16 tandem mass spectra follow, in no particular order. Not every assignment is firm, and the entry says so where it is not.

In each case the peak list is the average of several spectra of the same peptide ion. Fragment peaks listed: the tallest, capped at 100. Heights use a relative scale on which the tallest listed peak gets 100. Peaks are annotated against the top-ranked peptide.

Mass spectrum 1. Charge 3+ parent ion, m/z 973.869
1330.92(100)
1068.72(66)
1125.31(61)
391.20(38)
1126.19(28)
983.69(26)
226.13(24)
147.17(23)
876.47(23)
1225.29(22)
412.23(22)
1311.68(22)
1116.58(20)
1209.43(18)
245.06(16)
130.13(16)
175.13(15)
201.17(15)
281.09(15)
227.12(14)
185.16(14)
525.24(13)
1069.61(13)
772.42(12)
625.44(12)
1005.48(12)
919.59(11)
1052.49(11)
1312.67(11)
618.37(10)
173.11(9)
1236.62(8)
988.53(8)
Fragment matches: 147.17 y_1 +K; 391.20 y_3 +FP; 876.47 y_8; 1311.68 y_12; 983.69 y_18^2; 1068.72 y_20^2 +GL; 1125.31 y_21^2 +L; 1225.29 y_23^2 +SI; 1330.92 y_25^2 +PN; 618.37 b_12^2; 130.13 y_1-NH3; 226.13 y_2-H2O; 772.42 y_7-NH3; 1236.62 y_11-H2O; 1116.58 y_21-NH3^2 or y_21-H2O^2; 1312.67 y_12 M+1
Suggested sequence: MKPNSILGLSHGFLLGHLQSLGLDFPK (very likely, 90%)

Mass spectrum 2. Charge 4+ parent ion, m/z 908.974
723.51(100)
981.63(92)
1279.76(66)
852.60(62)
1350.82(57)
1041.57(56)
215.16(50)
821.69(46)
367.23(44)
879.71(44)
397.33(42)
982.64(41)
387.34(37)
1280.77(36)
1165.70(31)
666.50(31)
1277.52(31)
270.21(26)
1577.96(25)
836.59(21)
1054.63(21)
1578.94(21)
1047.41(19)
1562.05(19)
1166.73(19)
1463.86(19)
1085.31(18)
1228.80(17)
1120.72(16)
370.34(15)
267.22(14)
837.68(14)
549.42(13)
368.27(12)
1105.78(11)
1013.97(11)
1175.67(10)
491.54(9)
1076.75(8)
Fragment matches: 723.51 y_6; 852.60 y_7 +E; 1165.70 y_10 +LAE; 1279.76 y_11 +N; 1350.82 y_12 +A; 1463.86 y_13 +L; 1577.96 y_14 +N; 1277.52 y_23^2; 1041.57 y_29^3; 215.16 b_2 +LT; 666.50 b_7; 397.33 b_4-H2O; 1076.75 b_21-H2O^2; 387.34 a_4; 491.54 y_8^2 or b_10^2; 981.63 y_8 or b_10; 1166.73 y_10 M+1; 1280.77 y_11 M+1; 1578.94 y_14 M+1
Suggested sequence: LTSLPPGDSIVVASSFSHM(ox)LNLANLAEEVQIAHR (very likely, 90%)

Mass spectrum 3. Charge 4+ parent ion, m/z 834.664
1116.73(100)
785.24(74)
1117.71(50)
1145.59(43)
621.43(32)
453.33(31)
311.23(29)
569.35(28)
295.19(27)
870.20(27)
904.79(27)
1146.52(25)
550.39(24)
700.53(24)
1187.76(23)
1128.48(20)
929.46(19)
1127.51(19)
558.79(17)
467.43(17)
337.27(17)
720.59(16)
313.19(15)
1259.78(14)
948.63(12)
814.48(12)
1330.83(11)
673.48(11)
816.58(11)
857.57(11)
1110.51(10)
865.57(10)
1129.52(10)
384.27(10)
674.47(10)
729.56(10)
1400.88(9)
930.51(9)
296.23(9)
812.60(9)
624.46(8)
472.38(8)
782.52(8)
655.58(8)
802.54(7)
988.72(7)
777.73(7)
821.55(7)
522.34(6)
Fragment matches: 948.63 y_8; 1116.73 y_10 +PA; 1187.76 y_11 +A; 1400.88 y_14 +AAA; 785.24 y_16^2 +PA; 904.79 y_19^2 +APA; 569.35 b_5; 700.53 b_6 +M; 814.48 b_7 +N; 929.46 b_8 +D; 1145.59 b_10 +SE; 729.56 b_13^2 +PQS; 1110.51 b_23^2; 1127.51 b_10-H2O; 1128.48 b_10-NH3; 930.51 b_8 M+1; 1117.71 y_10 M+1; 1129.52 b_10-NH3 M+1; 1146.52 b_10 M+1
Suggested sequence: PEDVQMNDSEPQSAAPAPAAAAAPALSTLHHLK (very likely, 90%)

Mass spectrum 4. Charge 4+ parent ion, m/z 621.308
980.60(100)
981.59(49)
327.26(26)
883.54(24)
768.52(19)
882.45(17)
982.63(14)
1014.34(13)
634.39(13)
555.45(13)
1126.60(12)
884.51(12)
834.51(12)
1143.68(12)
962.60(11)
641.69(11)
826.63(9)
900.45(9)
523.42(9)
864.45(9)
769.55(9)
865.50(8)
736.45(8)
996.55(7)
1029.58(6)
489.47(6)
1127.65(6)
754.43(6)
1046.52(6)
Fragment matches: 555.45 y_5; 768.52 y_7 +VN; 883.54 y_8 +D; 980.60 y_9 +P; 1143.68 y_10 +Y; 327.26 b_3 +NVI; 962.60 y_9-H2O; 826.63 y_15-H2O^2; 769.55 y_7 M+1; 884.51 y_8 M+1; 981.59 y_9 M+1
Suggested sequence: NVIIW(ox)GNHSSSQYPDVNHATVK (very likely, 90%)

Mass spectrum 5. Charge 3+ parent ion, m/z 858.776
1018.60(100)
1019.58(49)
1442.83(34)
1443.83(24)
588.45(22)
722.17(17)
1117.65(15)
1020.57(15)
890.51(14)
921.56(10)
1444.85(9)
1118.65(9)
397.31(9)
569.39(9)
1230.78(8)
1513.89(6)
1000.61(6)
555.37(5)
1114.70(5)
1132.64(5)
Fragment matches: 588.45 y_5; 921.56 y_8 +SMD; 1018.60 y_9 +P; 1117.65 y_10 +V; 1230.78 y_11 +I; 1442.83 y_13 +PD; 722.17 y_13^2; 1513.89 y_14 +A; 1132.64 b_11; 1000.61 y_9-H2O; 569.39 b_6-H2O; 1114.70 b_11-H2O; 1019.58 y_9 M+1; 1118.65 y_10 M+1; 1443.83 y_13 M+1
Suggested sequence: LGSEVTVVEFAPDIVPSMDGEVRK (very likely, 90%)

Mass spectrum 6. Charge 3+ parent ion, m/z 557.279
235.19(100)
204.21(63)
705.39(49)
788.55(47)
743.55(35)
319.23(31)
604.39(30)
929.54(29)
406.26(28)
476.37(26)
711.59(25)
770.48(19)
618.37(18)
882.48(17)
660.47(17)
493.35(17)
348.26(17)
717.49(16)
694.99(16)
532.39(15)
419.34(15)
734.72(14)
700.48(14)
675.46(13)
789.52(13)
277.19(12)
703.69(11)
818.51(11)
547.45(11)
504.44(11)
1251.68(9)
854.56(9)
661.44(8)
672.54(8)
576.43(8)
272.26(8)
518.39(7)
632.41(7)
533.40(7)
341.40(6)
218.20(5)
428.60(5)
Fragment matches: 204.21 y_2 +GK; 319.23 y_3 +N(deam); 406.26 y_4 +S; 882.48 y_8; 1251.68 y_11 +IQQ; 694.99 y_12^2 +H; 743.55 y_13^2 +P; 419.34 b_4; 532.39 b_5 +I; 660.47 b_6 +Q; 788.55 b_7 +Q; 518.39 y_5-NH3; 504.44 a_5; 533.40 b_5 M+1; 661.44 b_6 M+1; 789.52 b_7 M+1
Suggested sequence: LAPHIQQLSM(ox)ESN(deam)GK (near certain, 99%)

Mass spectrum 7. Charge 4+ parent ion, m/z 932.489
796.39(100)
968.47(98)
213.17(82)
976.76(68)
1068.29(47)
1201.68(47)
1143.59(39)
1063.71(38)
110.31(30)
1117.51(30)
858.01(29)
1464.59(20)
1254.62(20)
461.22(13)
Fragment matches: 461.22 y_4; 796.39 y_7 +HPT; 968.47 y_9 +TA; 1063.71 y_19^2; 1464.59 y_26^2; 976.76 y_26^3; 213.17 b_2 +LV; 1254.62 b_12; 858.01 b_16^2; 1143.59 b_21^2 or y_31^3
Suggested sequence: LVSEVGKSPEEVFEALKNQTVDLVFTAHPTQSAR (very likely, 90%)

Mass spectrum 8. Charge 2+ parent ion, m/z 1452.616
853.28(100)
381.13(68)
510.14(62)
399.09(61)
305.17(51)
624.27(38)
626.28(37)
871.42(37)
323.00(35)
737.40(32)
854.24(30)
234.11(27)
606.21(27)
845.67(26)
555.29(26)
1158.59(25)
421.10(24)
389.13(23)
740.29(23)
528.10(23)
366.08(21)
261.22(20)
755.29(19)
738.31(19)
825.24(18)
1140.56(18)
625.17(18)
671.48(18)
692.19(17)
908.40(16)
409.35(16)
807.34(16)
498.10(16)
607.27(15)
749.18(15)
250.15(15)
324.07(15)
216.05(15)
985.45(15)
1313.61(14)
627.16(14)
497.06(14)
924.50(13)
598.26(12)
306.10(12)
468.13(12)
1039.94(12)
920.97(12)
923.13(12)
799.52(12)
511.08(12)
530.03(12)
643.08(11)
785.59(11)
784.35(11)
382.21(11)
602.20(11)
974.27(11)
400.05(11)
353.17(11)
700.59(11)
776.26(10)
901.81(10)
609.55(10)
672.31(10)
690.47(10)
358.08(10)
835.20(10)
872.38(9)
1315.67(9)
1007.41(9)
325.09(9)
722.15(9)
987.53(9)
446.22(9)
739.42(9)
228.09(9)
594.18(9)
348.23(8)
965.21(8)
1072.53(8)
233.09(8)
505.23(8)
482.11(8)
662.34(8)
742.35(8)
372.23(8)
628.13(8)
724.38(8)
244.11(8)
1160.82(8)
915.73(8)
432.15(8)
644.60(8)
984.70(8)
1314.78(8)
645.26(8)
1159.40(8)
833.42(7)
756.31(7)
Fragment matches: 234.11 y_2 +SK; 381.13 y_3 +F; 468.13 y_4 +S; 555.29 y_5 +S; 784.35 y_7 +ND; 871.42 y_8 +S; 1158.59 y_11 +SSL; 643.08 b_5; 1140.56 y_11-H2O; 366.08 b_3-NH3; 497.06 b_4-NH3; 740.29 b_6-NH3; 853.28 b_7-NH3; 382.21 y_3 M+1; 854.24 b_7-NH3 M+1; 872.38 y_8 M+1; 1159.40 y_11 M+1
Suggested sequence: QS(ph)SMENISTPYQGSGVSSLSNDSSFSK (toss-up, 50%); QSS(ph)MENISTPYQGSGVSSLSNDSSFSK (toss-up, 40%)
The site of the modification is ambiguous.

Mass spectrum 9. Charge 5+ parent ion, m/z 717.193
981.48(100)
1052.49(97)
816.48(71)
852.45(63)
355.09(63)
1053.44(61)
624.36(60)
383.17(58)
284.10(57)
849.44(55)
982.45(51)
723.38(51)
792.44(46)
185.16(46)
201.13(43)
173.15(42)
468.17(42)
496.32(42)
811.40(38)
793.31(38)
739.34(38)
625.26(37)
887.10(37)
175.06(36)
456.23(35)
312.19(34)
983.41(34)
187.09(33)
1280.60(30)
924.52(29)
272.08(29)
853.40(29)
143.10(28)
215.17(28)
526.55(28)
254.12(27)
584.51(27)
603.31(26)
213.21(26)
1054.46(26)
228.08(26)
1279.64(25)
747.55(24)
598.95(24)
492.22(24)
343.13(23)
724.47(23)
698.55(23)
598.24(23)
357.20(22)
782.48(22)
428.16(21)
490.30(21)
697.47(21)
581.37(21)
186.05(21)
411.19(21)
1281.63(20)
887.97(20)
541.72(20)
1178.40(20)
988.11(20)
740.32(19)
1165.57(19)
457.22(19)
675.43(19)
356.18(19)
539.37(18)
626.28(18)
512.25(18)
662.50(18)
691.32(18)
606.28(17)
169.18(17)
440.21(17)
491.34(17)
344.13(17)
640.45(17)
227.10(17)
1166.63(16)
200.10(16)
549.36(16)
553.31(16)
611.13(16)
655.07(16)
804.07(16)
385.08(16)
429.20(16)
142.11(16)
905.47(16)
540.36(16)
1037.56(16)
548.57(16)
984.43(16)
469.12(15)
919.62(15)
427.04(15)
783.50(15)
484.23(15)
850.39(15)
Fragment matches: 175.06 y_1 +R; 312.19 y_2 +H; 383.17 y_3 +A; 496.32 y_4 +I; 723.38 y_6 +VQ; 852.45 y_7 +E; 981.48 y_8 +E; 1052.49 y_9 +A; 1165.57 y_10 +L; 1279.64 y_11 +N; 640.45 y_11^2; 816.48 y_22^3; 849.44 y_23^3 +V; 887.10 y_24^3 +L; 215.17 b_2 +LT; 272.08 b_3 +G; 456.23 b_5 +LA; 553.31 b_6 +P; 739.34 b_8 +AD; 804.07 b_17^2; 254.12 b_3-H2O; 905.47 b_10-H2O; 187.09 a_2; 357.20 a_4; 606.28 b_7-H2O or y_5-H2O; 624.36 y_5 or b_7; 724.47 y_6 M+1; 740.32 b_8 M+1; 853.40 y_7 M+1; 982.45 y_8 M+1; 1053.44 y_9 M+1; 1166.63 y_10 M+1
Suggested sequence: LTGLAPADAILVASSILHM(ox)LN(deam)LANLAEEVQIAHR (likely, 80%); LTGLAPADAILVASSILHM(ox)LNLAN(deam)LAEEVQIAHR (long shot, 15%)
The site of the modification is ambiguous.

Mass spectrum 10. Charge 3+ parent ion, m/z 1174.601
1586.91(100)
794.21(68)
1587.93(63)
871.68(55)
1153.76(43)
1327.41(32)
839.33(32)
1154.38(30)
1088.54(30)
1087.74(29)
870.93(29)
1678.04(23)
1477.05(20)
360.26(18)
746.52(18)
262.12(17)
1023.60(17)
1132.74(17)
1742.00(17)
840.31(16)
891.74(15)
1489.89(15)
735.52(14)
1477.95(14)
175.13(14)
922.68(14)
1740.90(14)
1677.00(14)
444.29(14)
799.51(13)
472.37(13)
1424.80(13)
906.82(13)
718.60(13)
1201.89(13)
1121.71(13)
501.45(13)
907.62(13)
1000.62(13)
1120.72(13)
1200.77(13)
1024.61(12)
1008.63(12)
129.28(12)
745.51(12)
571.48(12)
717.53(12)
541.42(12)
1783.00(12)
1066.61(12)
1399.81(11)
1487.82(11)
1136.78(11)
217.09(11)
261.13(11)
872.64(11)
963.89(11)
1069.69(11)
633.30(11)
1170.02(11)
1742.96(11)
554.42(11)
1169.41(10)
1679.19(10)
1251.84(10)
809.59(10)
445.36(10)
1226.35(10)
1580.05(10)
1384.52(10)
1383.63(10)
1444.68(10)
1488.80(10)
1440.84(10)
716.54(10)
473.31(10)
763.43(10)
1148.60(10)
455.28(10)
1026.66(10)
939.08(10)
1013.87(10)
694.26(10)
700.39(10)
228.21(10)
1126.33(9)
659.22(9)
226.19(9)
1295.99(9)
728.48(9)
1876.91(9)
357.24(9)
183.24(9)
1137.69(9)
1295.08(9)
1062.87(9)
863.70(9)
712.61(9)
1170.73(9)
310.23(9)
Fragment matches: 175.13 y_1 +R; 444.29 y_4 +AVV; 501.45 y_5 +G; 716.54 y_7 +NT; 863.70 y_8 +M(ox); 1000.62 y_9 +H; 1087.74 y_10 +S; 1200.77 y_11 +I; 1487.82 y_14 +TAD; 1586.91 y_15 +V; 794.21 y_15^2; 1740.90 y_17 +PG; 870.93 y_17^2; 906.82 y_18^2 +A; 963.89 y_19^2 +N; 1062.87 y_21^2 +VV; 1201.89 y_23^2 +YD; 839.33 y_24^3 +L; 1383.63 y_26^2 +LH; 262.12 b_2 +M(ox)N; 472.37 b_4 +PL; 571.48 b_5 +V; 1120.72 b_10; 891.74 b_16^2; 1069.69 y_10-H2O; 455.28 b_4-NH3; 554.42 b_5-NH3; 1488.80 y_14 M+1; 1587.93 y_15 M+1; 1742.00 y_17 M+1
Suggested sequence: M(ox)NPLVSVLHLYDVVNAPGVTADISHM(ox)NTGAVVR (near certain, 99%)

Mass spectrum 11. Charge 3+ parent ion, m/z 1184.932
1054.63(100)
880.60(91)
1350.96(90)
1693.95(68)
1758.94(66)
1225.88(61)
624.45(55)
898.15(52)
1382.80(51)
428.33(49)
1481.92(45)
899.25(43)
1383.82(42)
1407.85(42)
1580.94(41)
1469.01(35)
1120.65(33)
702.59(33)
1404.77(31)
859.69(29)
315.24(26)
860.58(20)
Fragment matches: 702.59 y_13^2; 1382.80 b_12; 1481.92 b_13 +V; 1580.94 b_14 +V; 624.45 b_6-H2O; 315.24 a_3; 1383.82 b_12 M+1
Suggested sequence: MNPLVSVLHLYDVVNTPGVTADVSHM(ox)DTSAVVR (toss-up, 60%)

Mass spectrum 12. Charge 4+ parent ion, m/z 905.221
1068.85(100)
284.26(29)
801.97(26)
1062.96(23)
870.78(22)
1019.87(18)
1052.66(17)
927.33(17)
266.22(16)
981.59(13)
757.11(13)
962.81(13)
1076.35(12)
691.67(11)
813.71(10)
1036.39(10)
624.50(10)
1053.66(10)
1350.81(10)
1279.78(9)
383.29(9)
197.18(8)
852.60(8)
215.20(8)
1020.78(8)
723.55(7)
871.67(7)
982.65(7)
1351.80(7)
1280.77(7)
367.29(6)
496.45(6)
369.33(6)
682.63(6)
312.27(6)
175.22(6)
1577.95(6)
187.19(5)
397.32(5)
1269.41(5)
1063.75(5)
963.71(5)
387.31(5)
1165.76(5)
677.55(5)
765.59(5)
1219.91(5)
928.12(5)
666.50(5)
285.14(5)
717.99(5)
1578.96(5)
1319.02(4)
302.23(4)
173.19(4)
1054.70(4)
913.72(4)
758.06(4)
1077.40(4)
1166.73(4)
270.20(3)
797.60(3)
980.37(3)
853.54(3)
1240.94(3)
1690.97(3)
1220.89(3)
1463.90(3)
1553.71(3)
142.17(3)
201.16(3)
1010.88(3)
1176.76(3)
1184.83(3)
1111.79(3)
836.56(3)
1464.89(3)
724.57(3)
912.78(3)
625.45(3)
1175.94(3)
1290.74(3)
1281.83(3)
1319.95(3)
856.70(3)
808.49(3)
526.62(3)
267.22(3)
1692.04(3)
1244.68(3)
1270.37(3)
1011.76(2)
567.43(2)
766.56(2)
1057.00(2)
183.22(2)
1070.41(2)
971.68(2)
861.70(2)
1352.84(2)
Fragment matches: 175.22 y_1 +R; 312.27 y_2 +H; 383.29 y_3 +A; 496.45 y_4 +I; 624.50 y_5 +Q; 723.55 y_6 +V; 852.60 y_7 +E; 1052.66 y_9 +AE; 1165.76 y_10 +L; 1184.83 y_21^2; 813.71 y_22^3 +A; 1036.39 y_29^3; 215.20 b_2 +LT; 302.23 b_3 +S; 666.50 b_7; 197.18 b_2-H2O; 284.26 b_3-H2O; 397.32 b_4-H2O; 187.19 a_2; 981.59 y_8 or b_10; 1062.96 y_30-H2O^3 or y_30-NH3^3; 1068.85 y_30^3 or b_21-H2O^2; 625.45 y_5 M+1; 724.57 y_6 M+1; 853.54 y_7 M+1; 1053.66 y_9 M+1; 1166.73 y_10 M+1
Suggested sequence: LTSLPPGDSIVVASSFSHMLNLAN(deam)LAEEVQIAHR (toss-up, 55%); LTSLPPGDSIVVASSFSHMLN(deam)LANLAEEVQIAHR (long shot, 30%); LTSLPPGDSIVVASSFSHMLNLANLAEEVQ(deam)IAHR (long shot, 15%)
The site of the modification is ambiguous.

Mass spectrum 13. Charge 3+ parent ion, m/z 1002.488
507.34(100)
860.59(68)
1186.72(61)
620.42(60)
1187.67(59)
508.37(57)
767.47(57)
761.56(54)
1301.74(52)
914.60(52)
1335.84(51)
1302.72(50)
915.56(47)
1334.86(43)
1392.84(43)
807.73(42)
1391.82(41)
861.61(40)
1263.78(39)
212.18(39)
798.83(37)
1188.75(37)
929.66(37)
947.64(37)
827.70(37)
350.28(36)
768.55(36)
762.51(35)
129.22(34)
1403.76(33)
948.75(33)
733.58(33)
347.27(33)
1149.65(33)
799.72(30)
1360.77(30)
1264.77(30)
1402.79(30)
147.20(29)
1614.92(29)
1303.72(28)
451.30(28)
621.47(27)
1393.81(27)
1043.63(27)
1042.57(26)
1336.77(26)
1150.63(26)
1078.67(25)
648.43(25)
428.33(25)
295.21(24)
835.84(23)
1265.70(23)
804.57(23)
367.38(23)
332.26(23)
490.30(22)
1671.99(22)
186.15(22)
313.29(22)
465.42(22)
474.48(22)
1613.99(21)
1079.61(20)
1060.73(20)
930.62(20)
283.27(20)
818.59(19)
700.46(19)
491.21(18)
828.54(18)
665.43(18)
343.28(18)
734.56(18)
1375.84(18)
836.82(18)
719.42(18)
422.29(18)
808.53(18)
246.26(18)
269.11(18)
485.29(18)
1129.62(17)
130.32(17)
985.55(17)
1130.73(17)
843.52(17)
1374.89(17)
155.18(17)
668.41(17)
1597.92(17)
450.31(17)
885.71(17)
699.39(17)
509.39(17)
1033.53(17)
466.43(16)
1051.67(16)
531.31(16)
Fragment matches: 147.20 y_1 +K; 246.26 y_2 +V; 347.27 y_3 +T; 507.34 y_4 +C(cam); 620.42 y_5 +I; 767.47 y_6 +F; 914.60 y_7 +F; 1042.57 y_8 +Q; 1129.62 y_9 +S; 1186.72 y_10 +G; 1301.74 y_11 +N(deam); 1402.79 y_12 +T; 1613.99 y_14 +PN; 807.73 y_14^2; 350.28 b_3 +LVH; 451.30 b_4 +T; 761.56 b_8; 860.59 b_9 +V; 947.64 b_10 +S; 474.48 b_10^2; 1078.67 b_11 +M; 1149.65 b_12 +A; 1335.84 b_14 +N(deam)A; 668.41 b_14^2; 1392.84 b_15 +G; 129.22 y_1-H2O; 1060.73 b_11-H2O; 490.30 y_4-NH3 or b_5-H2O; 621.47 y_5 M+1; 762.51 b_8 M+1; 768.55 y_6 M+1; 861.61 b_9 M+1; 1079.61 b_11 M+1; 1150.63 b_12 M+1; 1302.72 y_11 M+1; 1336.77 b_14 M+1; 1393.81 b_15 M+1
Suggested sequence: LVHTGPGVVSMAN(deam)AGPNTN(deam)GSQFFIC(cam)TVK (likely, 65%); LVHTGPGVVSMANAGPN(deam)TN(deam)GSQFFIC(cam)TVK (long shot, 20%); LVHTGPGVVSMANAGPNTN(deam)GSQ(deam)FFIC(cam)TVK (long shot, 10%)
The site of the modification is ambiguous.

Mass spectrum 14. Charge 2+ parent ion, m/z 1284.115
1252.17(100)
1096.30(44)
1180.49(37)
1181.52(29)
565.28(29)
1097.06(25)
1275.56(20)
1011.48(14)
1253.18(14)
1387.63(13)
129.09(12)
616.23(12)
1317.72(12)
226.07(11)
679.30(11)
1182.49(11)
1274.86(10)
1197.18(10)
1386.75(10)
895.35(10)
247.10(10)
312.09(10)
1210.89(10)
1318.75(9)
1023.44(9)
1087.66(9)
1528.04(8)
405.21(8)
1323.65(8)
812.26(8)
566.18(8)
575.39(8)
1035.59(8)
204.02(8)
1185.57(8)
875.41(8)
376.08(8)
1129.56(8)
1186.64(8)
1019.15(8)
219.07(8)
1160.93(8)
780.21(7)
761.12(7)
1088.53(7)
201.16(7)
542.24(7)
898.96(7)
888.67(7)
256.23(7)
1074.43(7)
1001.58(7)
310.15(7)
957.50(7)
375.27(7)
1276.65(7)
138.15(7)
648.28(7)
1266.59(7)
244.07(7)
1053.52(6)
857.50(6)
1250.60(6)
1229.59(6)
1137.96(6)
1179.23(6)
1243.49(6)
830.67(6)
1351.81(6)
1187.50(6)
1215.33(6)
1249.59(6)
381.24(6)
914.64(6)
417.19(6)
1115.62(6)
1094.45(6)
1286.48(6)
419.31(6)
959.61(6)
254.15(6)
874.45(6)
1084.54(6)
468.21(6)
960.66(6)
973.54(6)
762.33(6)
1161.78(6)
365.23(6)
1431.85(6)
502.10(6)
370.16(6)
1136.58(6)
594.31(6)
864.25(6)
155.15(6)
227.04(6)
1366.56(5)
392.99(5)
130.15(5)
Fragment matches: 310.15 y_2 +YK; 381.24 y_3 +A; 468.21 y_4 +S; 565.28 y_5 +P; 679.30 y_6 +N; 1084.54 y_9 +Q(deam)FE; 1181.52 y_10 +P; 1096.30 y_19^2; 247.10 b_2 +M(ox)V; 376.08 b_3 +E; 780.21 b_7; 895.35 b_8 +D; 1023.44 b_9 +Q; 1136.58 b_10 +L; 1249.59 b_11 +L; 1386.75 b_12 +H; 129.09 y_1-H2O; 1087.66 y_19-H2O^2; 219.07 a_2; 1210.89 y_21^2 or b_21^2; 1274.86 p-H2O^2; 566.18 y_5 M+1; 1182.49 y_10 M+1
Suggested sequence: M(ox)VEPGHLDQLLHPQ(deam)FENPSAYK (very likely, 90%)

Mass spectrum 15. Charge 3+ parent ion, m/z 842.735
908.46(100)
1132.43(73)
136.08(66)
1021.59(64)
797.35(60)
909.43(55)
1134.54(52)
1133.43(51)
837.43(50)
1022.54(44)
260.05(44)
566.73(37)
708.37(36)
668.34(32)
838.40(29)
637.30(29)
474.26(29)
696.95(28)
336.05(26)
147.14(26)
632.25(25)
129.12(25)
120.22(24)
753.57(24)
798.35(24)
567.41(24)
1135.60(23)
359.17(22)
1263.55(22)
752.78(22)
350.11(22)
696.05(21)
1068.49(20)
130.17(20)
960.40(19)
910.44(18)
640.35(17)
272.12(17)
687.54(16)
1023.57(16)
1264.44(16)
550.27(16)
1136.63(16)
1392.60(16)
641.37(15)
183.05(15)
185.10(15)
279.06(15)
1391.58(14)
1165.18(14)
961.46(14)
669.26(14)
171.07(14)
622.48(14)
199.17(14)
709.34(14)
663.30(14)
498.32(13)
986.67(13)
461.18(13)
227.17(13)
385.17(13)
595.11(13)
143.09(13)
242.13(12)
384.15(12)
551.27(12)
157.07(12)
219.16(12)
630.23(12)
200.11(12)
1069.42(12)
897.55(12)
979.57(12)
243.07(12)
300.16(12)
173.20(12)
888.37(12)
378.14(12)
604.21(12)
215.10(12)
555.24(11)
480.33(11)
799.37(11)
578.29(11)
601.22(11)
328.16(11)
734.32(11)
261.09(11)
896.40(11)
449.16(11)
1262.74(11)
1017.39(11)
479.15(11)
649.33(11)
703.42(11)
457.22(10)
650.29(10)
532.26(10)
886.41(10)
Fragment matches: 147.14 y_1 +K; 260.05 y_2 +L; 359.17 y_3 +V; 474.26 y_4 +D; 637.30 y_5 +Y; 708.37 y_6 +A; 837.43 y_7 +E; 908.46 y_8 +A; 1021.59 y_9 +I; 1134.54 y_10 +L; 986.67 y_17^2; 384.15 b_3 +M(ox)VH; 555.24 b_5 +NG; 668.34 b_6 +I; 797.35 b_7 +E; 960.40 b_8 +Y; 1017.39 b_9 +G; 1132.43 b_10 +D; 566.73 b_10^2; 1392.60 b_12 +MQ(deam); 696.95 b_12^2; 753.57 b_13^2 +L; 129.12 y_1-H2O; 242.13 y_2-H2O; 457.22 y_4-NH3; 219.16 a_2; 640.35 a_6; 632.25 b_11^2 or y_11^2; 1263.55 b_11 or y_11; 136.08 Imm-Y; 669.26 b_6 M+1; 709.34 y_6 M+1; 798.35 b_7 M+1; 838.40 y_7 M+1; 909.43 y_8 M+1; 961.46 b_8 M+1; 1022.54 y_9 M+1; 1133.43 b_10 M+1; 1135.60 y_10 M+1
Suggested sequence: M(ox)VHNGIEYGDMQ(deam)LIAEAYDVLK (near certain, 99%)

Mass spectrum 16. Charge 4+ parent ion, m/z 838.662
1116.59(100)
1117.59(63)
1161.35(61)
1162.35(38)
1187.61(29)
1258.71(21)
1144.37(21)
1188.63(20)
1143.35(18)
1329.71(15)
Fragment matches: 1116.59 y_10; 1187.61 y_11 +A; 1258.71 y_12 +A; 1329.71 y_13 +A; 1161.35 b_10; 1143.35 b_10-H2O; 1144.37 b_10-NH3; 1117.59 y_10 M+1; 1162.35 b_10 M+1; 1188.63 y_11 M+1
Suggested sequence: PEDVQM(ox)NDSEPQSAAPAPAAAAAPALSTLHHLK (toss-up, 60%)

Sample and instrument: Species of origin: Zea mays. MS2 fragmentation method: HCD. Expect fragment mass errors of up to 0.5 m/z.